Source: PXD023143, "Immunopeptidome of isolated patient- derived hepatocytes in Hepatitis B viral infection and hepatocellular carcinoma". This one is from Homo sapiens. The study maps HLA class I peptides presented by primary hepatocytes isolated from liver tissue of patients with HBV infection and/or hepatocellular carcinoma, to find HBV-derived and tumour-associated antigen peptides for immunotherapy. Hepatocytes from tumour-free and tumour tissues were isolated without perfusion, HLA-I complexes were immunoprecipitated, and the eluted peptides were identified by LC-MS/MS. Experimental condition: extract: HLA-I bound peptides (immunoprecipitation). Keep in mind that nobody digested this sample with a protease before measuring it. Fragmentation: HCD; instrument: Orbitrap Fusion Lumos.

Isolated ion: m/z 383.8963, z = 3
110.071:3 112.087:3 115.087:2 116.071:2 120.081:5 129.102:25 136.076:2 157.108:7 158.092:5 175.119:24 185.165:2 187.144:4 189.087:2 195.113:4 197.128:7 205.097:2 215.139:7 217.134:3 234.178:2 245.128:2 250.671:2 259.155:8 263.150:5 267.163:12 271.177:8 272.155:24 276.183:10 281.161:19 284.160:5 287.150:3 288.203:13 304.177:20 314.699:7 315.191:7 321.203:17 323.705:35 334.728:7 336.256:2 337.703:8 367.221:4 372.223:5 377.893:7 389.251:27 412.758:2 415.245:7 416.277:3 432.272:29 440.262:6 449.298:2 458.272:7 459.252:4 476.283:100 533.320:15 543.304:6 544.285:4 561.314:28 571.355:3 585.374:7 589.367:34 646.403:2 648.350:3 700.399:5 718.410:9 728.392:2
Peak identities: {"y1+ +R": 175.119, "y2+ +L": 288.203, "y3+ +T": 389.251, "y4+ +S": 476.283, "y5+ +L": 589.367, "y6+ +E": 718.410, "b2+ +RF": 304.177, "b3+ +K": 432.272, "b4+ +E": 561.314, "b4++": 281.161, "b5++ +L": 337.703, "y1-H2O+": 157.108, "y1-NH3+": 158.092, "y2-NH3+": 271.177, "y3-NH3+": 372.223, "y4-H2O+": 458.272, "y4-NH3+": 459.252, "y5-H2O+": 571.355, "y6-H2O+": 700.399, "b2-NH3+": 287.150, "b3-NH3+": 415.245, "b4-H2O+": 543.304, "b4-NH3+": 544.285, "b4-H2O++": 272.155, "a2+": 276.183, "a4+": 533.320, "precursor-H2O+++": 377.893, "internal-TL-CO": 187.144, "internal-ST": 189.087, "internal-TL-H2O": 197.128, "internal-TL": 215.139, "R-NH3 immonium": 112.087, "F immonium": 120.081}
ID: RFKELSTLR
How sure: high, 99%
Alternative assignments: none close
PTMs: none | Formula: C51H88N16O14 | Theoretical neutral mass: 1148.6666 Da | Mass error: +0.4 ppm | Intensity explained: 71% | Backbone bonds with an ion: 7 of 8 | Species: Homo sapiens | Stretches of unproven order: R1-F2